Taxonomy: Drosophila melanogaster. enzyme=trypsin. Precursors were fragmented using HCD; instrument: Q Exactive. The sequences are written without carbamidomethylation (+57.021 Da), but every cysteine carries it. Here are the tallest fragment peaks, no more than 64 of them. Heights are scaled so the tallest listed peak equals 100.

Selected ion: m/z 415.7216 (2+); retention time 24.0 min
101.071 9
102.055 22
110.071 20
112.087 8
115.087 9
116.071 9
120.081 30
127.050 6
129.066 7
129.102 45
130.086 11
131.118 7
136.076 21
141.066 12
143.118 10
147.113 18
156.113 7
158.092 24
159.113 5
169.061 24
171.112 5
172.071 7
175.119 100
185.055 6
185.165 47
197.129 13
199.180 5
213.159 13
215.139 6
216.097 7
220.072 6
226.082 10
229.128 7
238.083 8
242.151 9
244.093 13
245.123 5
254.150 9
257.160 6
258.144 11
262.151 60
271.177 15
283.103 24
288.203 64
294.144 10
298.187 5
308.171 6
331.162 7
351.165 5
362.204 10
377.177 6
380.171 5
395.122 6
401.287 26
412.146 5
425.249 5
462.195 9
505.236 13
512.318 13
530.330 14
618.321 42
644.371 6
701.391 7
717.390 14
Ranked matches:
- ENGELLR [weak, 50%]
- ENGELIR [weak, 50%]
Precursor neutral mass: 829.429 Da
Annotation (top candidate): {"a1+": 102.06, "imm. R-NH3": 112.09, "y1-NH3+": 158.09, "y1+": 175.12, "a2+": 216.10, "b2-H2O+": 226.08, "b2+": 244.09, "y2-NH3+": 271.18, "b3-H2O+": 283.10, "y2+": 288.20, "y3+": 401.29, "b4-H2O+": 412.15, "y4-H2O+": 512.32, "y4+": 530.33, "y6+": 701.39}